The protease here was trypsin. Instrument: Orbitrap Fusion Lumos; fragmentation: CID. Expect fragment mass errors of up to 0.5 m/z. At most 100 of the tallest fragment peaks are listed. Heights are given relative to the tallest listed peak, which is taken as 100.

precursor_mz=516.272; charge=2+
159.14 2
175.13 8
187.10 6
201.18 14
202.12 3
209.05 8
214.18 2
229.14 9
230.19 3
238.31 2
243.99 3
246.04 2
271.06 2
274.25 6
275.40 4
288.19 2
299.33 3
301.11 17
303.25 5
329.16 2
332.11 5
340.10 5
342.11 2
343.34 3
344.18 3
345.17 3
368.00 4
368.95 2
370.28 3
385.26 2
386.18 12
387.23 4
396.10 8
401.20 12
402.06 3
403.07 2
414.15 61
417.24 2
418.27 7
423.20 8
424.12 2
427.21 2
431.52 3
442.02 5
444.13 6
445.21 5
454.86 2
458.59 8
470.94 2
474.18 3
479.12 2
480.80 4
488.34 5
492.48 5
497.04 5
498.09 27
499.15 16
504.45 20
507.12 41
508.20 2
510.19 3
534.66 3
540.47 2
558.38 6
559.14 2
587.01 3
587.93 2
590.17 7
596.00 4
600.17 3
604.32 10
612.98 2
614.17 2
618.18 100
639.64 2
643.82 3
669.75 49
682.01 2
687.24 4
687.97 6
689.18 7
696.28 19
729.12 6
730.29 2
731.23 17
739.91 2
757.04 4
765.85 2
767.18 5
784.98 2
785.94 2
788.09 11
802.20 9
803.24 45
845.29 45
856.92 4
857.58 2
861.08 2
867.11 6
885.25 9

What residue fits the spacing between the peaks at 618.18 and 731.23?
The peaks are 113.05 apart, matching leucine or isoleucine (L/I) with residue mass 113.08.

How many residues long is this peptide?
Its length is 11 residues.

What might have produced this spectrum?
1. DAGGITVDGVK: very high, 99%

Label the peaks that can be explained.
246.04 y2, 618.18 y6, 731.23 y7, 845.29 y9, 423.20 y9 2+, 458.59 y10 2+, 243.99 b3, 729.12 b8, 885.25 b10, 600.17 y6-H2O, 396.10 b5-H2O, 497.04 b6-H2O, 414.15 b5 or y9-H2O 2+, 507.12 p-H2O 2+, 730.29 b8 isotope

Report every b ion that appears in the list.
b3, b8 and b10.

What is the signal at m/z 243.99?
m/z 243.99 is labelled b3, which refers to the first 3 residues (DAG), charge 1+.

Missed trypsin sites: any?
None.